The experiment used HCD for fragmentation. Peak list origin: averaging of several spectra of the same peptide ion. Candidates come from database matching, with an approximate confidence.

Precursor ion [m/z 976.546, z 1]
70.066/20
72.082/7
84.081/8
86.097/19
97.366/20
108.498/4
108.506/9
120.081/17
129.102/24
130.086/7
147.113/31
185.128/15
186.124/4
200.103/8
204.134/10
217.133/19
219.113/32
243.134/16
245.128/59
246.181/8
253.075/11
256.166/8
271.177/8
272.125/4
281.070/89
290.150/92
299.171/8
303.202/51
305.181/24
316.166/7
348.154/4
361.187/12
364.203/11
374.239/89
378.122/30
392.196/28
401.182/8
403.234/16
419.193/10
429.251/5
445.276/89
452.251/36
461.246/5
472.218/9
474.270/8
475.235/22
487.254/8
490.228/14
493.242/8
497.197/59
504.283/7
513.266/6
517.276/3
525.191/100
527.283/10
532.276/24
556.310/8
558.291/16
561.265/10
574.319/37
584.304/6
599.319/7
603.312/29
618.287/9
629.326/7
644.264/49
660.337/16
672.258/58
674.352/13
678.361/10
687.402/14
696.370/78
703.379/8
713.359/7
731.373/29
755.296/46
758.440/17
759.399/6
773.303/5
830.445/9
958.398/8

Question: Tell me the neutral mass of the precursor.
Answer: The value is 975.539 Da, the product of (m/z − 1.00728) and 1.

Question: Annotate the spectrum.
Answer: 72.08 [immonium V], 84.08 [immonium K-NH3], 86.10 [immonium L/I], 120.08 [immonium F], 129.10 [y1-H2O], 147.11 [y1], 200.10 [int. AAG], 219.11 [b2], 246.18 [y2], 256.17 [int. AAL], 272.13 [int. EAA], 290.15 [b3], 299.17 [int. AAGV], 303.20 [y3], 374.24 [y4], 403.23 [b4], 445.28 [y5], 504.28 [a5], 532.28 [b5], 556.31 [y6-H2O], 574.32 [y6], 603.31 [b6], 674.35 [b7], 687.40 [y7], 703.38 [a8], 713.36 [b8-H2O], 731.37 [b8], 758.44 [y8], 830.45 [b9]

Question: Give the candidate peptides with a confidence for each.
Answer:
- FAALEAAGVK (confidence 99%)

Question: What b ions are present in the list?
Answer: b2, b3, b4, b5, b6, b7, b8 and b9.

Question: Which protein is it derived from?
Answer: Succinate--CoA ligase [ADP-forming] subunit alpha (sucD, P0AGE9), residues 263 to 272.

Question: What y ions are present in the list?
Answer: y1, y2, y3, y4, y5, y6, y7 and y8.